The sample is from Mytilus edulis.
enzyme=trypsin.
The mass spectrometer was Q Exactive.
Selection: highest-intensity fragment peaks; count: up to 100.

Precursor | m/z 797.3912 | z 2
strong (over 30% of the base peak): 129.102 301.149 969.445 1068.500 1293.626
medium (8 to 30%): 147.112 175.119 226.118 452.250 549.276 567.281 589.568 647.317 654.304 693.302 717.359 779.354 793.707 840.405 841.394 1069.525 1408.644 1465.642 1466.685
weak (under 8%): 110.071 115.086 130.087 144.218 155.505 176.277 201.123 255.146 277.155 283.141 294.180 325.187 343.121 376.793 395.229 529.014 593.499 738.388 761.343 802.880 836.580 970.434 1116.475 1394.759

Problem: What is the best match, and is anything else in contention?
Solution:
* KGDPQVEYQC(cam)TIR	0.99

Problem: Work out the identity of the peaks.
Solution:
y1: 175.119
int. PQ: 226.118
b3-H2O: 283.141
b3: 301.149
int. PQV: 325.187
y4: 549.276
y10²⁺: 647.317
y6: 840.405
y7: 969.445
y8: 1068.500
y10: 1293.626
y11: 1408.644

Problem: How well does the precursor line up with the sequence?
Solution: Calculation gives m/z 797.3881, hence an error of +3.9 ppm.

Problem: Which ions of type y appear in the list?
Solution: y1, y4, y6, y7, y8, y10 and y11.